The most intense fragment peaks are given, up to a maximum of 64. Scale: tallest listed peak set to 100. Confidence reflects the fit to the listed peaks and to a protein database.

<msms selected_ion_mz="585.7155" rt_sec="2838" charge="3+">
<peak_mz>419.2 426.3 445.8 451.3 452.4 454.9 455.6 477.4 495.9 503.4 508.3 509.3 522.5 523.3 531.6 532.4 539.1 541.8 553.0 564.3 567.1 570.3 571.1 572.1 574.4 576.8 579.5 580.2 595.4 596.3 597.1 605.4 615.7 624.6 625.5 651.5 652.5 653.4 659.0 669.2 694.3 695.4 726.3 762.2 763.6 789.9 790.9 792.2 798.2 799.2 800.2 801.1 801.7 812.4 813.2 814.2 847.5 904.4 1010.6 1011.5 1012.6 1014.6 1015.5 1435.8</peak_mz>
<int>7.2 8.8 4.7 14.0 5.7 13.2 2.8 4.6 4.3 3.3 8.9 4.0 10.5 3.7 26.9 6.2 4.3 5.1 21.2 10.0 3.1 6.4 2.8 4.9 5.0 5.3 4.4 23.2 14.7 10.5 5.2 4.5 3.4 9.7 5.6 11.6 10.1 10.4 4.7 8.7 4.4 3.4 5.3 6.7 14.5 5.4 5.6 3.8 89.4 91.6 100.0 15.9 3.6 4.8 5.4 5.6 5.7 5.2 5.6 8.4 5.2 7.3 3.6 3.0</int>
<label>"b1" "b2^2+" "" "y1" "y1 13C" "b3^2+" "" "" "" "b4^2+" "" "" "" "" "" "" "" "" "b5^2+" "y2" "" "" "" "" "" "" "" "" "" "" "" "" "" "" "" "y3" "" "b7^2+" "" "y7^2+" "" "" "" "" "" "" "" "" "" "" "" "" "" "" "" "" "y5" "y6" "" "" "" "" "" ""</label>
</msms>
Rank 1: [TMTpro]-NK[TMTpro]GPVSIK[TMTpro]
Confidence: secure, 99%
Alternative assignments: -
Chemical formula: C61[13C]21H142N14[15N]6O20; Precursor mass error: +0.6 ppm; Share of listed intensity explained: 17%; Source protein: Splicing factor 3A subunit 1 (SF3A1, Q15459)

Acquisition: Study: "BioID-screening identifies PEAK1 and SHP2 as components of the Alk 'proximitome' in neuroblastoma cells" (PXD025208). Sample organism: Homo sapiens. The study used BioID proximity labelling to identify proteins near the receptor tyrosine kinase ALK in neuroblastoma cells. Cells expressing inducible ALK-BirA* fusions were stimulated with ALKAL ligands with or without the ALK inhibitor lorlatinib. Biotinylated proteins were pulled down and quantified by TMT multiplexing. Experimental condition: strain: neuroblastoma cell line expressing inducible ALK-BirA*; material: cells; extract: streptavidin pull-down of biotinylated proteins. Protease: trypsin. The measurements used Orbitrap Fusion Lumos as the mass spectrometer and CID for fragmentation. Fragment m/z values are accurate only to about 0.5.